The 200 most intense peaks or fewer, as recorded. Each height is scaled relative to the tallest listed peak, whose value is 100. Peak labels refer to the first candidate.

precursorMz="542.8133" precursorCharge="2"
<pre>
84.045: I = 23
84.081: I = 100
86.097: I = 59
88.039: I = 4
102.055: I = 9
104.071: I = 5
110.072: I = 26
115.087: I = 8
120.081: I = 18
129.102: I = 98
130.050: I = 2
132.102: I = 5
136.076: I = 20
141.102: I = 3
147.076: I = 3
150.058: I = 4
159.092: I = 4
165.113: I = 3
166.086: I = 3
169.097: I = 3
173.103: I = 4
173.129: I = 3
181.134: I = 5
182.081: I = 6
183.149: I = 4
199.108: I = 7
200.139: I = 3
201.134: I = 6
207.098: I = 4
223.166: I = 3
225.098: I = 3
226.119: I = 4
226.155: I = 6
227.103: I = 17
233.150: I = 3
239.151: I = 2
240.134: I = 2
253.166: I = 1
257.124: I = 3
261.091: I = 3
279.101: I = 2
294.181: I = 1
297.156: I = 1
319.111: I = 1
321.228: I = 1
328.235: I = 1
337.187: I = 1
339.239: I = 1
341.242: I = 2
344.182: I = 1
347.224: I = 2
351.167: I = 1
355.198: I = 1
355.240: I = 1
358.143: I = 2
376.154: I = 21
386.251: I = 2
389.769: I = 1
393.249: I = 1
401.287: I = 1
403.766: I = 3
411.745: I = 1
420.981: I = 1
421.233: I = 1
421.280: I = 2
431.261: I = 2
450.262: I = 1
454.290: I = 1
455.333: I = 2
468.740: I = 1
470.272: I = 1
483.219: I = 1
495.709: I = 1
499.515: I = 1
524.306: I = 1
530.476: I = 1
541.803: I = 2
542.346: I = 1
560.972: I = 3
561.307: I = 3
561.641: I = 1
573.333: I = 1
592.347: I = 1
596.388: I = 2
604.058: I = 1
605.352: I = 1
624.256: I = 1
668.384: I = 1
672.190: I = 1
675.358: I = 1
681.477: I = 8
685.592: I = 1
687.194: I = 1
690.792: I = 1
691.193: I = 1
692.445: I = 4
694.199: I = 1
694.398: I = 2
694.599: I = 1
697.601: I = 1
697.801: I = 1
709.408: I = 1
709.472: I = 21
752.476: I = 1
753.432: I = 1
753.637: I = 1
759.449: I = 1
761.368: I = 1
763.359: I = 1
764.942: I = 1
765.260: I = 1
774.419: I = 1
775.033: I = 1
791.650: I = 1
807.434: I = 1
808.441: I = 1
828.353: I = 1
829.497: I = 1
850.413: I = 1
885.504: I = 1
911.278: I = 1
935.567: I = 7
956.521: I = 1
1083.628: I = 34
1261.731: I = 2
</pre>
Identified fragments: 150.058 -> y1; 279.101 -> y2; 376.154 -> y3; 956.521 -> y8; 386.251 -> b3; 596.388 -> b5; 709.472 -> b6; 355.240 -> b6(2+); 403.766 -> b7(2+); 935.567 -> b8; 261.091 -> y2-18; 358.143 -> y3-18; 233.150 -> b4-18(2+); 692.445 -> b6-17; 681.477 -> a6; 421.280 -> int(PLIP); 84.045 -> Imm-E-18; 84.081 -> Imm-K-17; 86.097 -> Imm-L/I; 102.055 -> Imm-E
Proposed peptide: KTRPLIPEM
Chance of being right: 98%
PTMs: none
Formula: C48H85N13O13S

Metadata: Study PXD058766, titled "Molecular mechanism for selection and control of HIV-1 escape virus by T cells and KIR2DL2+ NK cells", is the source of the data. Organisms in this study: Homo sapiens and Human immunodeficiency virus 1. Proteolytic digestion was not part of the sample preparation. These spectra were measured on Q Exactive HF.